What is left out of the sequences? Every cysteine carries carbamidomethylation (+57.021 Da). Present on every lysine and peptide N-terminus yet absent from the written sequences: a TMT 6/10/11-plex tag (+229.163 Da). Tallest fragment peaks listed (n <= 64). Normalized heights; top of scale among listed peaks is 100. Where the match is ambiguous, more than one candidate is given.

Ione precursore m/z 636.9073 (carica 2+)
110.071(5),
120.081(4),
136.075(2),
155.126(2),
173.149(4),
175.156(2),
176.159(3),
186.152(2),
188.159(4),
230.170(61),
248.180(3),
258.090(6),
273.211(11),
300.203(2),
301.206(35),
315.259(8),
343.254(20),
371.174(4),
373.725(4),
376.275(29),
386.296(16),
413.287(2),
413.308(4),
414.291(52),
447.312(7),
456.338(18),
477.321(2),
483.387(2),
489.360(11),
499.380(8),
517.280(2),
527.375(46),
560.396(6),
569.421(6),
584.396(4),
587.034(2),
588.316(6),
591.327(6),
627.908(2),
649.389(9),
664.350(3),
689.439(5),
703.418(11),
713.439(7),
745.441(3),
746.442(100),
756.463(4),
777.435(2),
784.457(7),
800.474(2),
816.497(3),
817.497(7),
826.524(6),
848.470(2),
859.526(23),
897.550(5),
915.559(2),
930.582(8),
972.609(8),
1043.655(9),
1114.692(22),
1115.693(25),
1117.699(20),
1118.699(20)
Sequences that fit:
1. AILPCIK - toss-up
2. AIIPCIK - toss-up
Neutral mass: 1271.800 Da
Fragment matches, assuming the first:
110.071(5) ?,
120.081(4) ?,
136.075(2) ?,
155.126(2) ?,
173.149(4) ?,
175.156(2) ?,
176.159(3) ?,
186.152(2) ?,
188.159(4) ?,
230.170(61) cleaved tag,
248.180(3) ?,
258.090(6) int. PC,
273.211(11) a_1,
300.203(2) ?,
301.206(35) b_1,
315.259(8) ?,
343.254(20) ?,
371.174(4) int. LPC,
373.725(4) y_4 2+,
376.275(29) y_1,
386.296(16) a_2,
413.287(2) ?,
413.308(4) ?,
414.291(52) b_2,
447.312(7) ?,
456.338(18) ?,
477.321(2) ?,
483.387(2) ?,
489.360(11) y_2,
499.380(8) a_3,
517.280(2) ?,
527.375(46) b_3,
560.396(6) ?,
569.421(6) ?,
584.396(4) ?,
587.034(2) ?,
588.316(6) ?,
591.327(6) ?,
627.908(2) precursor-H2O 2+,
649.389(9) y_3,
664.350(3) ?,
689.439(5) ?,
703.418(11) ?,
713.439(7) ?,
745.441(3) ?,
746.442(100) y_4,
756.463(4) a_5,
777.435(2) ?,
784.457(7) b_5,
800.474(2) ?,
816.497(3) ?,
817.497(7) ?,
826.524(6) ?,
848.470(2) ?,
859.526(23) y_5,
897.550(5) b_6,
915.559(2) ?,
930.582(8) ?,
972.609(8) y_6,
1043.655(9) ?,
1114.692(22) ?,
1115.693(25) ?,
1117.699(20) ?,
1118.699(20) ?

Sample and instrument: Species sampled: Mus musculus. Conditions of this sample: strain: C57BL/6N; sex: male and female mixed in TMT set. The protease used was trypsin. Instrument used: Orbitrap Exploris 240. Fragmentation used: HCD.